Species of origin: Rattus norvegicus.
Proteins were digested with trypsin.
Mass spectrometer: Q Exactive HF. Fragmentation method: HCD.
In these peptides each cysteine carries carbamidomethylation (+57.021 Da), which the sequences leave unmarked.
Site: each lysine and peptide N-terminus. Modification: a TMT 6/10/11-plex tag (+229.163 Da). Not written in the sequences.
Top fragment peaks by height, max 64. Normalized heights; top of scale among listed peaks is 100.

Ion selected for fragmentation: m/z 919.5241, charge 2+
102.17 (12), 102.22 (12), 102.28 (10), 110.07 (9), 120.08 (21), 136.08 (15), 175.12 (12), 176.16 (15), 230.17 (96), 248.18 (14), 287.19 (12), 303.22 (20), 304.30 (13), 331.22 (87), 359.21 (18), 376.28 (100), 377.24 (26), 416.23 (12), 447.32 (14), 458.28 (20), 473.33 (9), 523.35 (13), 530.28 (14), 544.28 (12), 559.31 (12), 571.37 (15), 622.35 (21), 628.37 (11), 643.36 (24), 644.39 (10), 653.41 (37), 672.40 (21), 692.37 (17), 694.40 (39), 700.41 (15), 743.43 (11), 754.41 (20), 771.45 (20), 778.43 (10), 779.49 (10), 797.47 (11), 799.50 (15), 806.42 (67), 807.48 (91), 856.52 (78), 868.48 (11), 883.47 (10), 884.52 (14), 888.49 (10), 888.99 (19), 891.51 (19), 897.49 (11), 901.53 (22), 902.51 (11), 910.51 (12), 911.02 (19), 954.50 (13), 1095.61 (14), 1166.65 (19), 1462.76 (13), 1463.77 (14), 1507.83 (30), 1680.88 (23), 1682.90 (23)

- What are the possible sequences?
  TPMIAGGLFVMDK
Confidence in the match: 0.99

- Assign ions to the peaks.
  376.28	y1
622.35	y3
868.48	y5
1095.61	y8
1166.65	y9
1507.83	y12
754.41	y12(2+)
331.22	b1
559.31	b3
672.40	b4
743.43	b5
1462.76	b12
303.22	a1
910.51	parent-H2O(2+)
911.02	parent-NH3(2+)
120.08	imm. F
230.17	cleaved tag
1463.77	b12 13C